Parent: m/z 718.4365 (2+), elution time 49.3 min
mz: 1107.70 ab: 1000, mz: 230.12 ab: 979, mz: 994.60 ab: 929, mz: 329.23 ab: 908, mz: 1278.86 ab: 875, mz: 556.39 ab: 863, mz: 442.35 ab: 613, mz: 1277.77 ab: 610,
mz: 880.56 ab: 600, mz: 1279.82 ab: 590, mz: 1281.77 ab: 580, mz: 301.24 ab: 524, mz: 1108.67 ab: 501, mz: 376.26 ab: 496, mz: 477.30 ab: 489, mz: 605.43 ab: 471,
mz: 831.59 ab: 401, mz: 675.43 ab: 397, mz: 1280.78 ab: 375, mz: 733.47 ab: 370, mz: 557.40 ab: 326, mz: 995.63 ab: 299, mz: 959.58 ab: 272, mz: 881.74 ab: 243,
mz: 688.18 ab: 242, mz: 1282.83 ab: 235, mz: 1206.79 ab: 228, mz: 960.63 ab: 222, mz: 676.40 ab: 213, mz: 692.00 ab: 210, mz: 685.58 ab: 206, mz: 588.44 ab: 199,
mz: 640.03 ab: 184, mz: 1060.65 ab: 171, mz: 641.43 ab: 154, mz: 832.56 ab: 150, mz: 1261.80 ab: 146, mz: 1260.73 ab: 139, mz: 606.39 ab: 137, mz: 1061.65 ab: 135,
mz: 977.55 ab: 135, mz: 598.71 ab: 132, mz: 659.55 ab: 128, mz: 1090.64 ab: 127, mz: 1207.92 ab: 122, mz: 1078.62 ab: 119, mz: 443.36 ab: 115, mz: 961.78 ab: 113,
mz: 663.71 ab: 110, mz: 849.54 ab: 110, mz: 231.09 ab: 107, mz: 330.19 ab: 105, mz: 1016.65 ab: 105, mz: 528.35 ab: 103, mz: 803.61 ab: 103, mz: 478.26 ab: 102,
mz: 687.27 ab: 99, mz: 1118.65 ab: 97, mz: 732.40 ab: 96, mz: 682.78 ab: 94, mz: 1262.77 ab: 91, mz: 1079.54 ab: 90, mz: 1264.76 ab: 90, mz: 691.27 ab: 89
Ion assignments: a1 at 301.24 | b1 at 329.23 | y1 at 376.26 | b2 at 442.35 | b2 isotope at 443.36 | y2 at 477.30 | y2 isotope at 478.26 | a3 at 528.35 | b3 at 556.39 | b3 isotope at 557.40 | y3-NH3 at 588.44 | y3 at 605.43 | y3 isotope at 606.39 | y4 at 733.47 | b5 at 831.59 | b5 isotope at 832.56 | y5 at 880.56 | y5 isotope at 881.74 | b6 at 959.58 | y6-NH3 at 977.55 | y6 at 994.60 | y6 isotope at 995.63 | b7 at 1060.65 | b7 isotope at 1061.65 | y7-NH3 at 1090.64 | y7 at 1107.70 | y7 isotope at 1108.67
Call: [TMT6plex]-VLNFQQTK[TMT6plex]
Certainty: confident
Share of listed intensity explained: 55%
Measured neutral mass: 1434.858 Da
Residues the ladder does not order: none

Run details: The biological source of the sample is Pelagomonas calceolata. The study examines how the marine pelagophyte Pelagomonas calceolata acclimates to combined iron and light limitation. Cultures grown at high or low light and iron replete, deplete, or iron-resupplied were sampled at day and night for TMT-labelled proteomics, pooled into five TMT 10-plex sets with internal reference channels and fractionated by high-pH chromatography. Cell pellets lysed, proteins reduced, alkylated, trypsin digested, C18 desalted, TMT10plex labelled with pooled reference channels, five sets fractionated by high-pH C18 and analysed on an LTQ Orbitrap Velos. Sample conditions: strain: CCMP1756; material: cells; medium: Aquil synthetic seawater; mixed conditions: iron replete, deplete and resupply at high and low light, day and night, plus pooled reference; fraction: 9. Digestion of the proteins employed trypsin. Spectra were acquired by CID fragmentation; the instrument was LTQ Orbitrap Velos. Fragment tolerance: 0.5 m/z.